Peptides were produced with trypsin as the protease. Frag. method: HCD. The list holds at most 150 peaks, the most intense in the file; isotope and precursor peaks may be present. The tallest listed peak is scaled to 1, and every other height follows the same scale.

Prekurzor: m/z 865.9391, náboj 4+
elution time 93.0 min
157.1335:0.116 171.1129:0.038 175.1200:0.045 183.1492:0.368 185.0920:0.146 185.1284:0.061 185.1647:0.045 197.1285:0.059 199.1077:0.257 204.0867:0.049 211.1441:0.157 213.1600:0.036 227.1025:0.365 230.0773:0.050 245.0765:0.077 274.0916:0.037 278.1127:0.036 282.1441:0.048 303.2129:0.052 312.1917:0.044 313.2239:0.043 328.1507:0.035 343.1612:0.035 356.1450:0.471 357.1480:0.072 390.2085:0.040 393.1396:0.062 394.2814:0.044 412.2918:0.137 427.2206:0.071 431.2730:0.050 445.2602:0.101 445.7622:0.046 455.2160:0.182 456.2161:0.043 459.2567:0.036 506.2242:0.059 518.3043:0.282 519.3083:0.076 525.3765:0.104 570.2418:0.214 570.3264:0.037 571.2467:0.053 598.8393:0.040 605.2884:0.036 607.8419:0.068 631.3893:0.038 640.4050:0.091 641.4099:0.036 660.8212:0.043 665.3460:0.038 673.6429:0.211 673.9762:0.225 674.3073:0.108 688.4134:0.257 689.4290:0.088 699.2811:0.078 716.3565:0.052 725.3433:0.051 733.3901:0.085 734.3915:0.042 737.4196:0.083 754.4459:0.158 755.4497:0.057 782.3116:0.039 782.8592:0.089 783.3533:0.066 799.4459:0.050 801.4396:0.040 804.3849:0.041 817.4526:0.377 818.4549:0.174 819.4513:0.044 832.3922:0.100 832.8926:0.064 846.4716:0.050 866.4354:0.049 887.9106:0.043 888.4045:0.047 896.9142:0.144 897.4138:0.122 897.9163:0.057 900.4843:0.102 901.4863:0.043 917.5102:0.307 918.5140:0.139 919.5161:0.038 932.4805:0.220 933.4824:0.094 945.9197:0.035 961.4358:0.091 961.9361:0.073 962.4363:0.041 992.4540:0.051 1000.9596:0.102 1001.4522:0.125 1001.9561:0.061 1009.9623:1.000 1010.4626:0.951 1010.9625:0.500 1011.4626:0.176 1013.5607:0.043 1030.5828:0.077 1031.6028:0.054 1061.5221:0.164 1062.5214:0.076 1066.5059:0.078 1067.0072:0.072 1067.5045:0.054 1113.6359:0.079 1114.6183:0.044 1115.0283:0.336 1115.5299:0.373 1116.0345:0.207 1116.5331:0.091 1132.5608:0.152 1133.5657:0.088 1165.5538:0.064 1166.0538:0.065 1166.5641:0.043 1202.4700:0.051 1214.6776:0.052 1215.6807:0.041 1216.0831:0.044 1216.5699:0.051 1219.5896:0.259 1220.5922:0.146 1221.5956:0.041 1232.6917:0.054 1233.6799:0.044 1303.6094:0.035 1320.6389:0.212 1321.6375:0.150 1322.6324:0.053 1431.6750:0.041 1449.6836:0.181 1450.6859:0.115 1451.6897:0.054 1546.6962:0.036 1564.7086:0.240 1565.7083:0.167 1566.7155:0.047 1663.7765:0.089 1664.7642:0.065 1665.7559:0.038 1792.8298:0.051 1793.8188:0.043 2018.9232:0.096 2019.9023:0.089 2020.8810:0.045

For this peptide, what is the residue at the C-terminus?
Lysine (K).

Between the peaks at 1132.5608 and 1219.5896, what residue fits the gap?
Subtraction gives 87.0288, which matches the residue mass of serine (S) (87.0320).

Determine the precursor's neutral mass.
It is 3459.727 Da, since (m/z − 1.00728) × 4 gives that value.

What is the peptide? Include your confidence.
ALKVLDNYLTTPLPEEVDETSAEDEGISQRK (almost certain)

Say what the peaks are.
303.2129: y2, 431.2730: y3, 518.3043: y4, 631.3893: y5, 688.4134: y6, 817.4526: y7, 932.4805: y8, 1061.5221: y9, 1132.5608: y10, 1219.5896: y11, 1320.6389: y12, 660.8212: y12²⁺, 1449.6836: y13, 725.3433: y13²⁺, 1564.7086: y14, 782.8592: y14²⁺, 1663.7765: y15, 832.3922: y15²⁺, 1792.8298: y16, 896.9142: y16²⁺, 961.4358: y17²⁺, 2018.9232: y18, 1009.9623: y18²⁺, 673.6429: y18³⁺, 1066.5059: y19²⁺, 1115.0283: y20²⁺, 1165.5538: y21²⁺, 1216.0831: y22²⁺, 185.1284: b2, 313.2239: b3, 412.2918: b4, 525.3765: b5, 640.4050: b6, 754.4459: b7, 917.5102: b8, 459.2567: b8²⁺, 1232.6917: b11, 799.4459: y7-H2O, 1303.6094: y12-NH3, 1431.6750: y13-H2O, 1546.6962: y14-H2O, 887.9106: y16-H2O²⁺, 1000.9596: y18-H2O²⁺, 394.2814: b4-H2O, 312.1917: b6-NH3²⁺, 737.4196: b7-NH3, 900.4843: b8-NH3, 1013.5607: b9-NH3, 1113.6359: b10-H2O, 1114.6183: b10-NH3, 1214.6776: b11-H2O, 607.8419: b11-H2O²⁺, 157.1335: a2, 171.1129: int. GI, 183.1492: int. PL-CO, 185.1647: int. VL-CO, 199.1077: int. TP, 211.1441: int. PL, 213.1600: int. VL, 227.1025: int. PE, 230.0773: int. DN, 245.0765: int. DE, 278.1127: int. NY, 343.1612: int. LDN, 356.1450: int. PEE, 393.1396: int. DNY, 455.2160: int. PEEV, 506.2242: int. LDNY, 570.2418: int. PEEVD, 665.3460: int. PLPEEV, 699.2811: int. PEEVDE, 357.1480: int. PEE+i, 456.2161: int. PEEV+i, 519.3083: y4+i, 571.2467: int. PEEVD+i, 641.4099: b6+i, 673.9762: y18³⁺+i, 674.3073: y18³⁺+2i, 755.4497: b7+i, 818.4549: y7+i, 819.4513: y7+2i, 832.8926: y15²⁺+i, 888.4045: y16-H2O²⁺+i, 897.4138: y16²⁺+i, 897.9163: y16²⁺+2i, 901.4863: b8-NH3+i, 918.5140: b8+i, 919.5161: b8+2i, 933.4824: y8+i, 961.9361: y17²⁺+i, 962.4363: y17²⁺+2i, 1010.4626: y18²⁺+i, 1010.9625: y18²⁺+2i, 1011.4626: y18²⁺+3i, 1062.5214: y9+i, 1067.0072: y19²⁺+i, 1067.5045: y19²⁺+2i, 1115.5299: y20²⁺+i, 1116.0345: y20²⁺+2i, 1116.5331: y20²⁺+3i, 1133.5657: y10+i, 1166.0538: y21²⁺+i, 1166.5641: y21²⁺+2i, 1215.6807: b11-H2O+i, 1220.5922: y11+i, 1221.5956: y11+2i, 1321.6375: y12+i, 1322.6324: y12+2i, 1450.6859: y13+i, 1451.6897: y13+2i, 1565.7083: y14+i, 1566.7155: y14+2i, 1793.8188: y16+i

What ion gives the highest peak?
That peak, m/z 1009.9623, is y18²⁺: the last 18 residues (PEEVDETSAEDEGISQRK), charge 2+.

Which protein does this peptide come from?
Chloride intracellular channel protein 1 (CLIC1, F6ZHQ5), residues 136 to 166.

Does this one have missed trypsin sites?
Cleavage was missed after K3 and R30, for a total of 2.